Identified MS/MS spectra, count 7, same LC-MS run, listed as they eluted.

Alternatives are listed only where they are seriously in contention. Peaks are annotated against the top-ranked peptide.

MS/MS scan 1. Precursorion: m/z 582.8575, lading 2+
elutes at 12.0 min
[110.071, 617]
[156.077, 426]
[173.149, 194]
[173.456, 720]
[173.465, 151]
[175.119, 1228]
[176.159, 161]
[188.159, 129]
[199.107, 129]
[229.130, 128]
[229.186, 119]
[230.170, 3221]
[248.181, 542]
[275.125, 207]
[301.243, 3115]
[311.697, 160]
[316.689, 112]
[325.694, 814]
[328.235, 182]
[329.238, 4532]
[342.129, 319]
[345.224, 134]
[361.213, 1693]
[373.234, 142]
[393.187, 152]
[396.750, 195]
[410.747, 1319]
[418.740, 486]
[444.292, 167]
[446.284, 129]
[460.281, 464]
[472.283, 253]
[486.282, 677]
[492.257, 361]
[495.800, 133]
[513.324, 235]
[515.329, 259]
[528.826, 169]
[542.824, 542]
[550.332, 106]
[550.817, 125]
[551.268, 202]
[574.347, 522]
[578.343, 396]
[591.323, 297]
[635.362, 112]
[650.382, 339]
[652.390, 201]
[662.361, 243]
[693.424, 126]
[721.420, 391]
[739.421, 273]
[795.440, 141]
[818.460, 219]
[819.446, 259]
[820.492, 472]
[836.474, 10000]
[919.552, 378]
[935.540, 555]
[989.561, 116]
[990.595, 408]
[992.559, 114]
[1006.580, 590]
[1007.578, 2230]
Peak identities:
175.12  y1+ +R
345.22  y3+ +VA
444.29  y4+ +V
515.33  y5+ +A
652.39  y6+ +H
739.42  y7+ +S
836.47  y8+ +P
418.74  y8++
329.24  b1+ +(+229.16)-V
513.32  b3+ +PS
650.38  b4+ +H
325.69  b4++
721.42  b5+ +A
361.21  b5++
820.49  b6+ +V
410.75  b6++
919.55  b7+ +V
460.28  b7++
990.60  b8+ +A
495.80  b8++
229.13  y2-NH3+
635.36  y6-NH3+
818.46  y8-H2O+
819.45  y8-NH3+
316.69  b4-H2O++
301.24  a1+
693.42  a5+
574.35  precursor-NH3++
393.19  int. PSHA
492.26  int. PSHAV
591.32  int. PSHAVV
110.07  imm(H)
230.17  tag ion
Proposed peptides:
1. (+229.16)-VPSHAVVAR (99%)

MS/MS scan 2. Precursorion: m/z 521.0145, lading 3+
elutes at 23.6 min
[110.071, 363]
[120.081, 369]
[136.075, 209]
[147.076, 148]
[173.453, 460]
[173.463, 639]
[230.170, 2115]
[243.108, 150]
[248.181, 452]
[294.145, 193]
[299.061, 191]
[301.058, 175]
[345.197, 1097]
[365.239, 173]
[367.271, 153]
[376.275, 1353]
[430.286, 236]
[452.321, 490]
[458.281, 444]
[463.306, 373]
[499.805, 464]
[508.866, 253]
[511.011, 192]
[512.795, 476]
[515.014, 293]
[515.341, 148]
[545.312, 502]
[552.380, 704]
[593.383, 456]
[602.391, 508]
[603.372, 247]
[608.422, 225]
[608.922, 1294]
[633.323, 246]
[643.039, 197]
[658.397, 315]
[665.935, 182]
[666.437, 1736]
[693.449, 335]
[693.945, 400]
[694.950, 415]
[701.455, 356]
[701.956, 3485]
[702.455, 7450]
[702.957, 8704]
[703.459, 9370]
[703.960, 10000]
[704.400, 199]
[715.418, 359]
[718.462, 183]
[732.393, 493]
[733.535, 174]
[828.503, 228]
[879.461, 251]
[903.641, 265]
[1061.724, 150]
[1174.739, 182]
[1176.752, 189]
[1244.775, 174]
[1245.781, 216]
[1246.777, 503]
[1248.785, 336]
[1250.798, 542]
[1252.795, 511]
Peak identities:
376.28  y1+ +K(+229.16)
733.54  y2+ +K(+229.16)
367.27  y2++
903.64  y4+ +GL
452.32  y4++
508.87  y5++ +L
552.38  y6++ +S
608.92  y7++ +L
345.20  b1+ +(+229.16)-D
458.28  b2+ +L
545.31  b3+ +S
658.40  b4+ +L
715.42  b5+ +G
828.50  b6+ +L
593.38  b7++ +K(+229.16)
430.29  a2+
515.01  precursor-H2O+++
515.34  precursor-NH3+++
230.17  tag ion
Proposed peptides:
1. (+229.16)-DLSLGLK(+229.16)K(+229.16) (90%)

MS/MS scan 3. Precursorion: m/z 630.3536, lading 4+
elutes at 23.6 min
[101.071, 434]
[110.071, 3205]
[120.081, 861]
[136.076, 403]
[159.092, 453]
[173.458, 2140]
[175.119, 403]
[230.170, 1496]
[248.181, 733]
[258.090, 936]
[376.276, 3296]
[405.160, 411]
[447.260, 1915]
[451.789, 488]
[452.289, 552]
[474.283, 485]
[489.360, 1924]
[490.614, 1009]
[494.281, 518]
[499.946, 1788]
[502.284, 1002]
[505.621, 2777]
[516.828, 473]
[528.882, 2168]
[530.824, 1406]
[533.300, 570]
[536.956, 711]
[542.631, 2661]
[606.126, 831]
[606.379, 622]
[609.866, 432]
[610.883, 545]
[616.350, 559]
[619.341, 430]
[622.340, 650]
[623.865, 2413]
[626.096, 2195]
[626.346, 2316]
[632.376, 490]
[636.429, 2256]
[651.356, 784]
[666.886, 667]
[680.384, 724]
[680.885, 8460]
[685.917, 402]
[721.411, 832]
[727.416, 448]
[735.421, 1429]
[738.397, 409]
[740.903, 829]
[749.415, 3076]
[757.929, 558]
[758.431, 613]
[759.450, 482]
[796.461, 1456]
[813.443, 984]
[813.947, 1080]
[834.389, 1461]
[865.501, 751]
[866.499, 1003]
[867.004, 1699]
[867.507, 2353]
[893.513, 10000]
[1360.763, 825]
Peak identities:
376.28  y1+ +K(+229.16)
489.36  y2+ +L
636.43  y3+ +F
796.46  y4+ +C(+57.02)
893.51  y5+ +P
447.26  y5++
474.28  b5++
530.82  b6++ +I
623.87  b7++ +W
1360.76  b8+ +N
680.89  b8++
749.42  b9++ +H
499.95  b9+++
813.44  b10++ +Q
542.63  b10+++
740.90  b9-NH3++
626.10  precursor-NH3++++
258.09  int. PC(+57.02)
405.16  int. PC(+57.02)F
101.07  imm(Q)
110.07  imm(H)
120.08  imm(F)
159.09  imm(W)
230.17  tag ion
626.35  precursor-NH3++++ 13C
813.95  b10++ 13C
Proposed peptides:
1. (+229.16)-SK(+229.16)EGSIWNHQPC(+57.02)FLK(+229.16) (99%)

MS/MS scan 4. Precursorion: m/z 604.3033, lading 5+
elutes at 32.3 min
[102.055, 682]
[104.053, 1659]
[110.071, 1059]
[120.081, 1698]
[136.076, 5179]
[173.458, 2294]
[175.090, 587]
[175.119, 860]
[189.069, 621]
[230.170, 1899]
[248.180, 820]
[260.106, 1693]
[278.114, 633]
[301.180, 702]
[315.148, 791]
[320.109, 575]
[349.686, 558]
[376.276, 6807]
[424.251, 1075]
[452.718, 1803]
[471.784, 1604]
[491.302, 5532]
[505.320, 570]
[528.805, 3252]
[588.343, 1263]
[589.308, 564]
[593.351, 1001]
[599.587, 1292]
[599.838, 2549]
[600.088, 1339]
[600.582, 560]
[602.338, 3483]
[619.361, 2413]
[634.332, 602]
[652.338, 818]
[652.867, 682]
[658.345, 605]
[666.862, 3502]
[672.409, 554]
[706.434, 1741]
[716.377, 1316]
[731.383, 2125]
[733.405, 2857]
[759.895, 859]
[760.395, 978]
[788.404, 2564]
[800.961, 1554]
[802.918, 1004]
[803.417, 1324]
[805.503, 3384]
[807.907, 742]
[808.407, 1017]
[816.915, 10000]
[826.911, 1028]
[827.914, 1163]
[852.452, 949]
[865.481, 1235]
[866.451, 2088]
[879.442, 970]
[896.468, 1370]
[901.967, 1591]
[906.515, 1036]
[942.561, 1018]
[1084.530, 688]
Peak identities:
376.28  y1+ +K(+229.16)
491.30  y2+ +D
619.36  y3+ +Q
733.41  y4+ +N
896.47  y5+ +Y
1084.53  y7+ +GM
593.35  b3+ +(+229.16)-VTY
706.43  b4+ +L
805.50  b5+ +V
942.56  b6+ +H
471.78  b6++
528.81  b7++ +N
602.34  b8++ +F
666.86  b9++ +E
731.38  b10++ +E
759.90  b11++ +G
788.40  b12++ +G
816.92  b13++ +G
866.45  b14++ +V
901.97  b15++ +A
301.18  y3-H2O++
716.38  y4-NH3+
879.44  y5-NH3+
658.35  b9-NH3++
807.91  b13-H2O++
808.41  b13-NH3++
189.07  int. MG
260.11  int. AMG
278.11  int. YN
320.11  int. MGM
102.06  imm(E)
104.05  imm(M)
110.07  imm(H)
120.08  imm(F)
136.08  imm(Y)
230.17  tag ion
760.40  b11++ 13C
Proposed peptides:
1. (+229.16)-VTYLVHNFEEGGGVAMGMYNQDK(+229.16) (99%)

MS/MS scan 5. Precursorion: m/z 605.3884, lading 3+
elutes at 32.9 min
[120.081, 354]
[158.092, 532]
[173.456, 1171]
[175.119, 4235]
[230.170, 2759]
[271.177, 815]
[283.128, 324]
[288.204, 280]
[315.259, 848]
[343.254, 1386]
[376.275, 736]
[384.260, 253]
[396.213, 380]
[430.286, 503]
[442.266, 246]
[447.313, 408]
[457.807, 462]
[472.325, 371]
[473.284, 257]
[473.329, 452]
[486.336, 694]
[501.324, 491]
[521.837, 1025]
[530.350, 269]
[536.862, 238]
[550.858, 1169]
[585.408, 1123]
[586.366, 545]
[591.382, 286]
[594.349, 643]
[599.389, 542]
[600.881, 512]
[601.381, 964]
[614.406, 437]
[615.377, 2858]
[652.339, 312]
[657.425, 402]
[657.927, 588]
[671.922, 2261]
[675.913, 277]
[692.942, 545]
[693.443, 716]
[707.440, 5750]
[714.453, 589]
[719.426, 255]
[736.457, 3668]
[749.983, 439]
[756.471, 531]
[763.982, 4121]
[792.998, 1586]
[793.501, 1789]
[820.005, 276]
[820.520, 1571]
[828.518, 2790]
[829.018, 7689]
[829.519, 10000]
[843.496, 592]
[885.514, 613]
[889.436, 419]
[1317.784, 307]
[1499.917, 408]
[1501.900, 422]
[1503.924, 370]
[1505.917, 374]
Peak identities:
175.12  y1+ +R
288.20  y2+ +L
472.33  y4+ +AL
585.41  y5+ +I
714.45  y6+ +E
843.50  y7+ +E
600.88  y8++ +K(+229.16)
657.43  y9++ +L
692.94  y10++ +A
736.46  y11++ +S
343.25  b1+ +(+229.16)-I
430.29  b2+ +S
501.32  b3+ +A
614.41  b4+ +L
486.34  b5++ +K(+229.16)
550.86  b6++ +E
615.38  b7++ +E
671.92  b8++ +I
707.44  b9++ +A
763.98  b10++ +L
820.52  b11++ +L
158.09  y1-NH3+
271.18  y2-NH3+
384.26  y3-NH3+
315.26  a1+
473.33  a3+
599.39  precursor-H2O+++
230.17  tag ion
657.93  y9++ 13C
693.44  y10++ 13C
Proposed peptides:
1. (+229.16)-ISALK(+229.16)EEIALLR (99%)

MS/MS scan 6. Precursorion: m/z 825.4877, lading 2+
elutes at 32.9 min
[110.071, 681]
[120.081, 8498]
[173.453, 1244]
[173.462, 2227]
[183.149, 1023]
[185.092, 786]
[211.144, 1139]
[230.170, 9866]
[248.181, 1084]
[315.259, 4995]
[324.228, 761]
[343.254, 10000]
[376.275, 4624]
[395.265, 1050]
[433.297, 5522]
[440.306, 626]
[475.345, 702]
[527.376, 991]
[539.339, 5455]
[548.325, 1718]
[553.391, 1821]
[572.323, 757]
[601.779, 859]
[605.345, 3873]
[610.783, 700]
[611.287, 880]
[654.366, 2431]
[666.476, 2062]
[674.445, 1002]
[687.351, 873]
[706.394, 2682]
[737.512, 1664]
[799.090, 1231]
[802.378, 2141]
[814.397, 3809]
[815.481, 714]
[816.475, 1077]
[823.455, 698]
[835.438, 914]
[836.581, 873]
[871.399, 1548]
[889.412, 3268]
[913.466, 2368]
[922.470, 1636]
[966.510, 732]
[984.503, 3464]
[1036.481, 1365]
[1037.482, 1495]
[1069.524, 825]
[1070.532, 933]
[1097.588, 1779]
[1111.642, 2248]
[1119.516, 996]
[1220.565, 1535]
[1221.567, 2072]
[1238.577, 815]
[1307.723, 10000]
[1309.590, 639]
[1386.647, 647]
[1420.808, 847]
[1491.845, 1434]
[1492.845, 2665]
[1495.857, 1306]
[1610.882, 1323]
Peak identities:
376.28  y1+ +K(+229.16)
539.34  y2+ +Y
654.37  y3+ +D
814.40  y4+ +C(+57.02)
913.47  y5+ +V
984.50  y6+ +A
1097.59  y7+ +L
1307.72  y9+ +PL
343.25  b1+ +(+229.16)-L
440.31  b2+ +P
553.39  b3+ +L
666.48  b4+ +L
737.51  b5+ +A
836.58  b6+ +V
1111.64  b8+ +C(+57.02)D
315.26  a1+
183.15  int. PL-CO
211.14  int. PL
324.23  int. PLL
395.27  int. PLLA
230.17  tag ion
Proposed peptides:
1. (+229.16)-LPLLAVC(+57.02)DYK(+229.16) (99%)

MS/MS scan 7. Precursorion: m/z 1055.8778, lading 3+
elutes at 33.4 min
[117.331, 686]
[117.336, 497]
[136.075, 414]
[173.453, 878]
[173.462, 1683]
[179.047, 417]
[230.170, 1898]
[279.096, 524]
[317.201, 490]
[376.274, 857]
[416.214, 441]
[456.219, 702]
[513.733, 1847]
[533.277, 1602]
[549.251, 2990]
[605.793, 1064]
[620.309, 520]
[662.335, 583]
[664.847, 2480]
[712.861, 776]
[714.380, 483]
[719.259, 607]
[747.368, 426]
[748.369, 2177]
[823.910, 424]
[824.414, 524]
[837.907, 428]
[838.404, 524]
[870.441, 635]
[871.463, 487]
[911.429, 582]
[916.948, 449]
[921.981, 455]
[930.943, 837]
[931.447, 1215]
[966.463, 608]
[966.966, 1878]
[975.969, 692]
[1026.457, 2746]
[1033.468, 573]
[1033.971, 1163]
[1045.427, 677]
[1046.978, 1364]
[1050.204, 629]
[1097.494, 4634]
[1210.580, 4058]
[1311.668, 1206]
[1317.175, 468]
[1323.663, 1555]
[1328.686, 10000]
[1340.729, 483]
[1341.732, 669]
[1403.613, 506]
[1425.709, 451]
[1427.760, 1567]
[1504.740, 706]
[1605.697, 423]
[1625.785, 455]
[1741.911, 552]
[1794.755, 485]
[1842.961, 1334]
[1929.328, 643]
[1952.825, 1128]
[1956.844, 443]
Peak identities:
376.27  y1+ +K(+229.16)
1328.69  y8+
664.85  y8++
1427.76  y9+ +V
714.38  y9++
1741.91  y12+ +SNL
871.46  y12++
1842.96  y13+ +T
921.98  y13++
1317.18  y20++
533.28  b3+ +(+229.16)-TSD
620.31  b4+ +S
748.37  b5+ +Q
911.43  b6+ +Y
1026.46  b7+ +D
1097.49  b8+ +A
1210.58  b9+ +L
1323.66  b10+ +I
1625.79  b13+ +TSN
1311.67  y8-NH3+
1050.20  precursor-NH3+++
279.10  int. YD
416.21  int. ITSN
136.08  imm(Y)
230.17  tag ion
Proposed peptides:
1. (+229.16)-TSDSQYDALITSNLVPMYEEFRK(+229.16) (99%)

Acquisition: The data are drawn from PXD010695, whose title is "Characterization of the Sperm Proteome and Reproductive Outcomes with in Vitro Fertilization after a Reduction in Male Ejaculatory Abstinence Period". Sample source (organism): Homo sapiens. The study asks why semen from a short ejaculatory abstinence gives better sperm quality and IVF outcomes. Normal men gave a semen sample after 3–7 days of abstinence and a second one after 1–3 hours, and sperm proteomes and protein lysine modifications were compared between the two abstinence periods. The sample: material: sperm from semen; clinical group: normal. Enzyme: trypsin. Fragmentation was carried out by HCD, with Orbitrap Fusion as the instrument.